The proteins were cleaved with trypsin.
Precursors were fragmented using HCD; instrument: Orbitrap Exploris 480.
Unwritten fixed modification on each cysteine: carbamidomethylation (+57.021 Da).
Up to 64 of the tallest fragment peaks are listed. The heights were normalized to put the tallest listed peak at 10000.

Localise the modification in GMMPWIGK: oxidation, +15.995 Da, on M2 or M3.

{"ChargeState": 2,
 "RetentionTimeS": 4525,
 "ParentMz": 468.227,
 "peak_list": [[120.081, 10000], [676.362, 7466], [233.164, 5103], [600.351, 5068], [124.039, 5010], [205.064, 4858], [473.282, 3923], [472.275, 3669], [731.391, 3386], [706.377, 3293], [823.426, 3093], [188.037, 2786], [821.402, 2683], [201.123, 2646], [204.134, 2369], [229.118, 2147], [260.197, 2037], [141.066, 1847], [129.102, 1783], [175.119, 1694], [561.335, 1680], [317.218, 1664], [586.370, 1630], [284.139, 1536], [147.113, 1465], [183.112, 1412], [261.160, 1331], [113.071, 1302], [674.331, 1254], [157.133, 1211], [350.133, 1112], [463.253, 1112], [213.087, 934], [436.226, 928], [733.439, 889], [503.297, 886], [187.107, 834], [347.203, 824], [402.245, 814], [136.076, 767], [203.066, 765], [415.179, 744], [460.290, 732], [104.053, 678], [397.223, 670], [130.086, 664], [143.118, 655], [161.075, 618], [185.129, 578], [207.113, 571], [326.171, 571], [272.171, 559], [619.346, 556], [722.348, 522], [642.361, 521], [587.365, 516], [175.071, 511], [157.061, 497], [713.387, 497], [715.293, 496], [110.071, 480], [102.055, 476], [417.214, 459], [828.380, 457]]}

The position is M2, as in GM[+15.9949]MPWIGK. The signal assigned to b2 at 205.064 and y6 at 731.391 is compatible with M2 and not with M3.

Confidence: 99%
Peak annotations: immonium M at 104.053, y1-H2O at 129.102, y1-NH3 at 130.086, b2-CH4SO at 141.066, y1 at 147.113, y2-NH3 at 187.107, y2 at 204.134, b2 at 205.064, y3 at 317.218, parent-CH4SO²⁺ at 436.226, y4 at 503.297, y5 at 600.351, y6 at 731.391
Further peaks fit a co-eluting peptide: SDFLALNR [z=2] - y1 at 175.119, b2 at 203.066, b3 at 350.133, y3 at 402.245, y4 at 473.282, y5 at 586.370, y6 at 733.439